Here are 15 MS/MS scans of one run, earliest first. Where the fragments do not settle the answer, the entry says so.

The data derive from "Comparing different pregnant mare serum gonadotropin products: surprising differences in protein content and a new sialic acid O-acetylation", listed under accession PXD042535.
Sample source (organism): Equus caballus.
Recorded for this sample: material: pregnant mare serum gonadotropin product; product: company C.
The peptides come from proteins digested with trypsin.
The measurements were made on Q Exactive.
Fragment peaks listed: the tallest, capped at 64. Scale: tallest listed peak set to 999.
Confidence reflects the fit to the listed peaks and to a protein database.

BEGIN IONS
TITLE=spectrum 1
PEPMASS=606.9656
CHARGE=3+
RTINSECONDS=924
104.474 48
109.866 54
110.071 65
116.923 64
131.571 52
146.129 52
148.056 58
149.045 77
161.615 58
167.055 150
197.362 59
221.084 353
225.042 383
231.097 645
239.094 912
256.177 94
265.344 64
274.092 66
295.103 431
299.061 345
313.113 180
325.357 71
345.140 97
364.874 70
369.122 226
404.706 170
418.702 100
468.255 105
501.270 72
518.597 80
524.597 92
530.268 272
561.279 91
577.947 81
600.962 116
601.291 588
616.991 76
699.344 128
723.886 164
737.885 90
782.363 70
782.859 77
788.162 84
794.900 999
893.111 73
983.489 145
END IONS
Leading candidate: VRPDSSGHGNTRPINPD [90%]
Fragment annotation: y2 231.097 | y3 345.140 | y9 983.489 | y15 2+ 782.363 | b2 256.177 | b4 468.255 | b7 699.344 | b8 2+ 418.702 | b14 2+ 737.885 | b15 2+ 794.900 | precursor-H2O 3+ 600.962 | precursor-NH3 3+ 601.291 | Imm-H 110.071 | y15 2+ isotope 782.859

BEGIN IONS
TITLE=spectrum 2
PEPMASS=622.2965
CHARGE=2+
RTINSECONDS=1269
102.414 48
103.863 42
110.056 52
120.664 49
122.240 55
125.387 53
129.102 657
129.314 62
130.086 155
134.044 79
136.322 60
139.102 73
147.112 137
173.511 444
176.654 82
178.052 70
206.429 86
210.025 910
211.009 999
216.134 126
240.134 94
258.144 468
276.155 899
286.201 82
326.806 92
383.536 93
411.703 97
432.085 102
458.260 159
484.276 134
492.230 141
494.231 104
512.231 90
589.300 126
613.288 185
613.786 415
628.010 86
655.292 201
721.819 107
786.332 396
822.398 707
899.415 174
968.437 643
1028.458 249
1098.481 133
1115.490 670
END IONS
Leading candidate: KSEIMYTDEK [99%]
Fragment annotation: y1 147.112 | y2 276.155 | y4 492.230 | y5 655.292 | y6 786.332 | y7 899.415 | y8 1028.458 | y9 1115.490 | b2 216.134 | b4 458.260 | b5 589.300 | b8 968.437 | y1-H2O 129.102 | y1-NH3 130.086 | y2-H2O 258.144 | precursor-H2O 2+ 613.288 | precursor-NH3 2+ 613.786

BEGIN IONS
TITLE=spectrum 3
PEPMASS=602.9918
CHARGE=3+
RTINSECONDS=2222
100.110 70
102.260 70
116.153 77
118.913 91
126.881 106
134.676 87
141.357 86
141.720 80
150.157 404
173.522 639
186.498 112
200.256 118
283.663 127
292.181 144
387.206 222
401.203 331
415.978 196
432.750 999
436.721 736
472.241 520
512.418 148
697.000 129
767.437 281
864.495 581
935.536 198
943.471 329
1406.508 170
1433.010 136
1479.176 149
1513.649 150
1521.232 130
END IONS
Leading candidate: HLQEVGHAAPPSPPLTR [90%]
Fragment annotation: y5 2+ 292.181 | y7 767.437 | y8 864.495 | y8 2+ 432.750 | y9 935.536 | b7 2+ 401.203 | b8 2+ 436.721 | b9 943.471 | b9 2+ 472.241

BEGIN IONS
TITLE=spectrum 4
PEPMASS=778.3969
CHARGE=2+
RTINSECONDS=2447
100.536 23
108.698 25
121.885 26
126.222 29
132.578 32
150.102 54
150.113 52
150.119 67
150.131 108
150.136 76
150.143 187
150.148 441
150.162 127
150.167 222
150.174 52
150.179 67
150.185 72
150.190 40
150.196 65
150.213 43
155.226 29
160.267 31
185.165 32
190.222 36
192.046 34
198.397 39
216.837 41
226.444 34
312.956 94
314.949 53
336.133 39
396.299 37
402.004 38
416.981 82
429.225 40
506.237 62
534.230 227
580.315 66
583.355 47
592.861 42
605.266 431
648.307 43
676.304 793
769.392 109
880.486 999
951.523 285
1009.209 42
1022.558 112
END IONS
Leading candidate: unidentified

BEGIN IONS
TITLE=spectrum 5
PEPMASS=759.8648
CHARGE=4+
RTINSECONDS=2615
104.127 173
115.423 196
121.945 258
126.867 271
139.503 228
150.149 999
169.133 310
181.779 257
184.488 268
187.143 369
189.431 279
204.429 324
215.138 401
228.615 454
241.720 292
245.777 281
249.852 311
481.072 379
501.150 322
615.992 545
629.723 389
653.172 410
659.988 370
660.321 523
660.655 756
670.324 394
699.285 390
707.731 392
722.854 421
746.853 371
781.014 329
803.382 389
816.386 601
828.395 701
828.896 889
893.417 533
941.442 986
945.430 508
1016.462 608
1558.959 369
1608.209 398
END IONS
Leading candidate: LTSGPSSGNKEPPQPDLN(deam)TVAEGETSHASK [70%]; alternatively LTSGPSSGNKEPPQ(deam)PDLNTVAEGETSHASK [10%]; alternatively something else [20%]
The peaks do not settle the modification site.
Fragment annotation, taking the likeliest candidate: y8 816.386 | y9 945.430 | y10 1016.462 | y14 2+ 722.854 | y16 2+ 828.896 | y18 2+ 941.442 | y19 3+ 660.321 | y26 3+ 893.417 | b2 215.138 | a2 187.143 | y19 3+ isotope 660.655

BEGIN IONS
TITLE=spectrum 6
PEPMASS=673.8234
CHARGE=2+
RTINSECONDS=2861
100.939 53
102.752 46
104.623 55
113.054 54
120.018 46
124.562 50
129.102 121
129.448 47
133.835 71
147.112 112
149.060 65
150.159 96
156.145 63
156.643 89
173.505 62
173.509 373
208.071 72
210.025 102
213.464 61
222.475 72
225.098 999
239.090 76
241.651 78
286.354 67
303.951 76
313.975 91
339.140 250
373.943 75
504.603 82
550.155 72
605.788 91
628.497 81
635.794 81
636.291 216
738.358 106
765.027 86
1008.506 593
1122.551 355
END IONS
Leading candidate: SHNPEYLEVMK [65%]; alternatively something else [35%]
Fragment annotation: y1 147.112 | y8 1008.506 | y9 1122.551 | b2 225.098 | b3 339.140 | y1-H2O 129.102

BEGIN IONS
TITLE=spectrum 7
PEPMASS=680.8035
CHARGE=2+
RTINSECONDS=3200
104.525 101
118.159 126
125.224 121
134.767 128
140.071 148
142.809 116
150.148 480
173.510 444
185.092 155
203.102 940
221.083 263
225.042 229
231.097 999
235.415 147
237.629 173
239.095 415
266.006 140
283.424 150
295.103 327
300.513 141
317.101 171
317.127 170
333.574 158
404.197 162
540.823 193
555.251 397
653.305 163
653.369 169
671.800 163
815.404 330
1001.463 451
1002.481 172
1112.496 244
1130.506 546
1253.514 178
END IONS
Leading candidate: TEEGEFLHEGGGV [85%]; alternatively something else [15%]
Fragment annotation: y6 555.251 | y8 815.404 | y10 1001.463 | y11 1130.506 | b2 231.097 | y11-H2O 1112.496 | a2 203.102 | precursor-H2O 2+ 671.800

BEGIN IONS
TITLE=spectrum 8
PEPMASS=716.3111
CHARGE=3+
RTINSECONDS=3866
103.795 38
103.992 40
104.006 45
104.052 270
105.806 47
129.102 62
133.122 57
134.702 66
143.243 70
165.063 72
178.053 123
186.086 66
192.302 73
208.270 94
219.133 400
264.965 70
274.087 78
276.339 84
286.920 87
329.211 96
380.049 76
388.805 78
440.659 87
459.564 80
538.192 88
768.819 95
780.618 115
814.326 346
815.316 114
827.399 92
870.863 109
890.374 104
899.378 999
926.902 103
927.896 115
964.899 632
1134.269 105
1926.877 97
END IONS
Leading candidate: KEDSC(cam)QLDHAEGPC(cam)LGMIS [60%]; alternatively something else [40%]
Fragment annotation: y2 219.133 | b14 2+ 814.326 | b15 2+ 870.863 | b16 2+ 899.378 | b17 2+ 964.899 | b16-H2O 2+ 890.374 | Imm-M 104.052

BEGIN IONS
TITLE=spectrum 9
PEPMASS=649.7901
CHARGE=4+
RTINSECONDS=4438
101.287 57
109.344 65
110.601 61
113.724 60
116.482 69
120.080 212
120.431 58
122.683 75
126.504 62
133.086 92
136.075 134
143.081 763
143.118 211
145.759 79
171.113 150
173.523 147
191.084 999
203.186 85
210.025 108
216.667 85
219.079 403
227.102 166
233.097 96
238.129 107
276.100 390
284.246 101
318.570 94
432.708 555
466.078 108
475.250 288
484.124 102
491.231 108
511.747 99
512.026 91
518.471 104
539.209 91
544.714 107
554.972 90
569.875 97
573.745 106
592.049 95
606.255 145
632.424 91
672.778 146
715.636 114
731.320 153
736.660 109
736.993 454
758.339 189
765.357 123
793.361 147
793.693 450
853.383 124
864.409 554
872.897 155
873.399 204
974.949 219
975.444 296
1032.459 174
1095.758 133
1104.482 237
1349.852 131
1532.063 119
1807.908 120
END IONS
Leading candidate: SMGLGSDGFTDSHHFGVPEYPSSGK [90%]
Fragment annotation: y5 475.250 | y5 2+ 238.129 | y8 864.409 | y8 2+ 432.708 | y16 2+ 872.897 | y18 2+ 974.949 | y19 2+ 1032.459 | y21 2+ 1104.482 | y21 3+ 736.660 | y23 3+ 793.361 | b2 219.079 | b3 276.100 | a2 191.084 | GL-CO internal 143.118 | GL internal 171.113 | PE internal 227.102 | Imm-F 120.080 | Imm-Y 136.075 | y16 2+ isotope 873.399 | y18 2+ isotope 975.444

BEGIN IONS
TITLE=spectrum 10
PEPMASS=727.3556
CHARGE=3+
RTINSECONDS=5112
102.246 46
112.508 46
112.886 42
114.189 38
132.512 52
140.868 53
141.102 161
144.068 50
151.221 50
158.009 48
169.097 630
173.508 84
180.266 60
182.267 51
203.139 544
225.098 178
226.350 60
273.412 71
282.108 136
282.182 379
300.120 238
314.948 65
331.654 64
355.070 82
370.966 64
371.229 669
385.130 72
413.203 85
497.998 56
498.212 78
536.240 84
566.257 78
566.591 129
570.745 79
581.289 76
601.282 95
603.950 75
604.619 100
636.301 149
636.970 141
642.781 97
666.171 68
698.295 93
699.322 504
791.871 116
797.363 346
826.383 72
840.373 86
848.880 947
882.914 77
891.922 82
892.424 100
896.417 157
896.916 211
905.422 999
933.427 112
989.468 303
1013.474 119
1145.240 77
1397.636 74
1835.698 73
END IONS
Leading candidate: SHC(cam)IAEVKEDDLPSDLPALA [99%]
Fragment annotation: y2 203.139 | y4 371.229 | b2 225.098 | b3 385.130 | b4 498.212 | b6 698.295 | b7 797.363 | b11 2+ 642.781 | b12 1397.636 | b12 2+ 699.322 | b15 2+ 848.880 | b16 2+ 905.422 | b18 2+ 989.468 | b15-NH3 2+ 840.373 | b16-H2O 2+ 896.417 | b16-NH3 2+ 896.916 | PA-CO internal 141.102 | PA internal 169.097 | PSD-H2O internal 282.108 | LPA internal 282.182 | PSD internal 300.120 | DLPS internal 413.203

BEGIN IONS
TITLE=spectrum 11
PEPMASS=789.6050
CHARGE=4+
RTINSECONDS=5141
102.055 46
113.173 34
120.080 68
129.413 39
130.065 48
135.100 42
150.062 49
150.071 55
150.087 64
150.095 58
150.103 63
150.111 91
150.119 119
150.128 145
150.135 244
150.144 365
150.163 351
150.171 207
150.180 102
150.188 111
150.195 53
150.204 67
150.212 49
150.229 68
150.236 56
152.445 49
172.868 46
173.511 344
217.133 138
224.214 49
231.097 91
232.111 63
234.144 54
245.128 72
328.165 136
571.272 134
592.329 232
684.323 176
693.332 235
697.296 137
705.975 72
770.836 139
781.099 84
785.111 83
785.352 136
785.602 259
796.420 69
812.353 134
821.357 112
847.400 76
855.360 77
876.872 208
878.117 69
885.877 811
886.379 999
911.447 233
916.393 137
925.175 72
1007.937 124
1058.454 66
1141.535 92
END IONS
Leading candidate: RNDEVMGNPGHGEFTEPFTEN(deam)GFGLTSSK [90%]
Fragment annotation: y2 234.144 | y6 592.329 | y8 796.420 | y9 911.447 | y11 1141.535 | y11 2+ 571.272 | y13 2+ 693.332 | y22 3+ 785.352 | b8 916.393 | b13 2+ 697.296 | b14 2+ 770.836 | b15 2+ 821.357 | b16 2+ 885.877 | b18 2+ 1007.937 | b19 2+ 1058.454 | b19 3+ 705.975 | b23 3+ 855.360 | y13-H2O 2+ 684.323 | b15-H2O 2+ 812.353 | b16-H2O 2+ 876.872 | precursor-H2O 4+ 785.111 | PF-CO internal 217.133 | TE internal 231.097 | PF internal 245.128 | Imm-E 102.055 | Imm-F 120.080 | b16 2+ isotope 886.379

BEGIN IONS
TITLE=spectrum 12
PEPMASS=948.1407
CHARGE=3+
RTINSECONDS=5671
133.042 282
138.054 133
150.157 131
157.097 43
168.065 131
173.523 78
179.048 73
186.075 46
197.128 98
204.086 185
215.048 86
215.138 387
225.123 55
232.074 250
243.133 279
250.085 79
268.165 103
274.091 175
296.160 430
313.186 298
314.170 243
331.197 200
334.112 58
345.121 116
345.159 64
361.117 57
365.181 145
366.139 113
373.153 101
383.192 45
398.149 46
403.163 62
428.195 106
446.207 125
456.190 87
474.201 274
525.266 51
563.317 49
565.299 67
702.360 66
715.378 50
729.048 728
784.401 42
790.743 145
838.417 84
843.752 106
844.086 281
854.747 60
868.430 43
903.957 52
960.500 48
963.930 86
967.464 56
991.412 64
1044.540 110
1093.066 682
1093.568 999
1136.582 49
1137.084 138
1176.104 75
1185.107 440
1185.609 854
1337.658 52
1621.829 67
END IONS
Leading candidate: EIAC(cam)PSPPAIAN(deam)GIILEQHDTYIYR [90%]; alternatively EIAC(cam)PSPPAIANGIILEQ(deam)HDTYIYR [5%]
The peaks do not settle the modification site.
Fragment annotation, taking the likeliest candidate: y5 715.378 | y7 967.464 | y10 1337.658 | y14 2+ 868.430 | y15 2+ 903.957 | y16 2+ 960.500 | y18 2+ 1044.540 | y19 2+ 1093.066 | y20 2+ 1136.582 | y21 2+ 1185.107 | y22 3+ 843.752 | b2 243.133 | b3 314.170 | b4 474.201 | y21-H2O 2+ 1176.104 | b2-H2O 225.123 | b3-H2O 296.160 | b4-H2O 456.190 | a2 215.138 | a4 446.207 | C(cam)PS internal 345.121 | IAC(cam) internal 345.159 | PAIAN(deam)G internal 525.266 | PSPPAI internal 563.317 | PPAIAN(deam) internal 565.299 | Imm-C(cam) 133.042 | y22 3+ isotope 844.086 | y19 2+ isotope 1093.568 | y21 2+ isotope 1185.609

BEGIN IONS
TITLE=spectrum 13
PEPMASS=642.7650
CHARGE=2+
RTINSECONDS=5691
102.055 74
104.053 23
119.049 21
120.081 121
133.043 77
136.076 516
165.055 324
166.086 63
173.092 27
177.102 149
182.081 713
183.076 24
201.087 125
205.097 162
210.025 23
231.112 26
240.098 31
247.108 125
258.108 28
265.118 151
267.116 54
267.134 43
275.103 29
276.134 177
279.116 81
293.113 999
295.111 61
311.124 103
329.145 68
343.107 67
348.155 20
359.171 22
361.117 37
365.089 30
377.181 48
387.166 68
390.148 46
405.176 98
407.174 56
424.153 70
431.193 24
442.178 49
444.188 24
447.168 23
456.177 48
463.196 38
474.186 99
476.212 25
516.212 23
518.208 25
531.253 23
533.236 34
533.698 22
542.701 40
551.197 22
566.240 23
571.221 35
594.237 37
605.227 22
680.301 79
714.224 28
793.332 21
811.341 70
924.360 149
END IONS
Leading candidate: GFAEQFMYEY [99%]
Fragment annotation: y1 182.081 | y2 311.124 | y3 474.186 | y4 605.227 | b2 205.097 | b3 276.134 | b4 405.176 | b5 533.236 | b6 680.301 | b7 811.341 | y2-H2O 293.113 | y3-H2O 456.177 | b4-H2O 387.166 | b5-NH3 516.212 | b7-H2O 793.332 | a2 177.102 | a4 377.181 | AE-CO internal 173.092 | AE-H2O internal 183.076 | AE internal 201.087 | EQ-H2O internal 240.098 | EQ internal 258.108 | MY-CO internal 267.116 | FM internal 279.116 | MY internal 295.111 | AEQ internal 329.145 | FAE internal 348.155 | QFM internal 407.174 | MYE internal 424.153 | FMY internal 442.178 | FAEQ internal 476.212 | FMYE internal 571.221 | Imm-E 102.055 | Imm-M 104.053 | Imm-F 120.081 | Imm-Y 136.076

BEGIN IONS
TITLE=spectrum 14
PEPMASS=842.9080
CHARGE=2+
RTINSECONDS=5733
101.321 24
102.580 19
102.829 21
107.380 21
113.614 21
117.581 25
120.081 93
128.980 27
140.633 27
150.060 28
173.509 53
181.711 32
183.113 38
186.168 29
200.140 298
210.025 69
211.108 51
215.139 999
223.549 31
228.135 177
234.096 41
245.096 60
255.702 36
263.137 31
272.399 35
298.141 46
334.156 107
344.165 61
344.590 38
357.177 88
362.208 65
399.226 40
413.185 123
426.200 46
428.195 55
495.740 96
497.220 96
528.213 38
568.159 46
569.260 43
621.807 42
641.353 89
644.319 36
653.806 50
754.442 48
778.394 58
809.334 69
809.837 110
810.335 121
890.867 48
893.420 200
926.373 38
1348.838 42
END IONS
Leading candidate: LPGC(cam)PPGVDPM(ox)VSFPV [85%]; alternatively something else [15%]
Fragment annotation: y2 215.139 | y3 362.208 | b4 428.195 | b8 778.394 | b9 893.420 | PM(ox)V internal 344.165 | Imm-F 120.081

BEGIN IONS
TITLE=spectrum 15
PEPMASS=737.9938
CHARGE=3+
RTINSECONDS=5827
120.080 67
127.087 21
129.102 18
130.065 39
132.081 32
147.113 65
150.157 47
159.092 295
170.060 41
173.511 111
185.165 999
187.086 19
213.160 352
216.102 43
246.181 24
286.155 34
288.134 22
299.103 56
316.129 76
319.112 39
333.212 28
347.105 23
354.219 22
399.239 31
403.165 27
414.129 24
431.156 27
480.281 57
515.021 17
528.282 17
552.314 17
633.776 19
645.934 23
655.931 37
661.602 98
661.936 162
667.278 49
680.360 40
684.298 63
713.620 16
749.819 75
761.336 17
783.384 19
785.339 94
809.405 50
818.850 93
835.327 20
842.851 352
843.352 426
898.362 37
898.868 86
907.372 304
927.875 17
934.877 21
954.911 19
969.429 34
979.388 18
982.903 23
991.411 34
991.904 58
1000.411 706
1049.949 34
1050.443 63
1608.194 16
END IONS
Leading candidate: not identified